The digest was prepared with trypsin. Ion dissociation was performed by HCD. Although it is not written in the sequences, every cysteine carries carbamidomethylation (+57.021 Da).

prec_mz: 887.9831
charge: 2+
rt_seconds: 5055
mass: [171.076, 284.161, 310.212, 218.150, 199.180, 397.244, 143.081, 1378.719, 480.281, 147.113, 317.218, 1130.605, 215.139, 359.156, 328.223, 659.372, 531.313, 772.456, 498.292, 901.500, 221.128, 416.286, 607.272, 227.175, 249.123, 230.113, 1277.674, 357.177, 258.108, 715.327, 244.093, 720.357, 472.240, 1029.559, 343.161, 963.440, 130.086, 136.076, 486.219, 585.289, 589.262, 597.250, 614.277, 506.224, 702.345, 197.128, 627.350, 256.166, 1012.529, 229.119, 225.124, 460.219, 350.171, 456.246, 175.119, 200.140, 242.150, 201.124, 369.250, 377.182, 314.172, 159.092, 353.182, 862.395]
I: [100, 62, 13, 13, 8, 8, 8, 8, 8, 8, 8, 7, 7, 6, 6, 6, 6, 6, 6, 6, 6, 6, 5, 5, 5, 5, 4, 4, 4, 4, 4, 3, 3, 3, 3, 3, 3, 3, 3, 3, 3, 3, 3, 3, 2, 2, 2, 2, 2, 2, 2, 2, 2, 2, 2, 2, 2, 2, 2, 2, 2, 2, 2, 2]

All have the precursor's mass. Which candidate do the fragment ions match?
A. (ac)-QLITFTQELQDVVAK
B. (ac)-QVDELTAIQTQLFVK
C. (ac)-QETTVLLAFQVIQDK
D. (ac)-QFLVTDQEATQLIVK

Which one? A, (ac)-QLITFTQELQDVVAK. b and y ions that find a matching peak: 16 for A, 2 for B, 3 for C and 2 for D.

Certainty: 0.99
Assignments:
b1	171.076
b2	284.161
LIT-H2O internal	310.212
y2	218.150
LI-CO internal	199.180
b3	397.244
a1	143.081
y12	1378.719
b4-H2O	480.281
y1	147.113
y3	317.218
y10	1130.605
IT internal	215.139
TQE internal	359.156
LIT internal	328.223
y6	659.372
y5	531.313
y7	772.456
b4	498.292
y8	901.500
TF-CO internal	221.128
y4	416.286
LI internal	227.175
TF internal	249.123
TQ internal	230.113
y11	1277.674
LQD internal	357.177
QE internal	258.108
QD internal	244.093
TQEL internal	472.240
y9	1029.559
QDV internal	343.161
y1-NH3	130.086
ELQD internal	486.219
FTQE internal	506.224
IT-H2O internal	197.128
b5-H2O	627.350
a2	256.166
y9-NH3	1012.529
TFT internal	350.171
LQDV internal	456.246
y2-H2O	200.140
LQ internal	242.150
y2-NH3	201.124
a3	369.250
FTQ internal	377.182
DVV internal	314.172